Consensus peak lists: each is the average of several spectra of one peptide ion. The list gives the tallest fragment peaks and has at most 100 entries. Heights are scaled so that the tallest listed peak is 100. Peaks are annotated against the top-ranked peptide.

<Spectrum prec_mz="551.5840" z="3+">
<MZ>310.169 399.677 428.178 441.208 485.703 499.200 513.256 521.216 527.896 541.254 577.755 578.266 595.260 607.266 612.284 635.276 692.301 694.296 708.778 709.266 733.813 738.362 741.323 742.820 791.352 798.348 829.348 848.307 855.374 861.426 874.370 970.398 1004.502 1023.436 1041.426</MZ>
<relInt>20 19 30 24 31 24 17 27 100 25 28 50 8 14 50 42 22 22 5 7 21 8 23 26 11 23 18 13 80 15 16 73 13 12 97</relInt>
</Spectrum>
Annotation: y2 +YK at 310.169 | y3 +M at 441.208 | y4 +H at 578.266 | y5 +Y at 741.323 | y6^2+ +G at 399.677 | y7^2+ +G at 428.178 | y8 +D at 970.398 | y8^2+ at 485.703 | y9 +A at 1041.426 | y9^2+ at 521.216 | y10^2+ +L at 577.755 | y11^2+ +N[Deamidated] at 635.276 | y12^2+ +N at 692.301 | y13^2+ +T at 742.820 | y14^2+ +P at 791.352 | y14^3+ at 527.896 | b5 at 499.200 | b6 +L at 612.284 | b8 +AD at 798.348 | b9 +G at 855.374 | y9-H2O at 1023.436 | y13-H2O^2+ at 733.813 | b6-NH3 at 595.260 | int. PTNN[Deamidated]L at 541.254
Sequence: APTNN[Deamidated]LADGGYHMYK, fair; or APTN[Deamidated]NLADGGYHMYK, speculative

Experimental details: The origin of the sample is Zea mays. The spectra were recorded with CID fragmentation.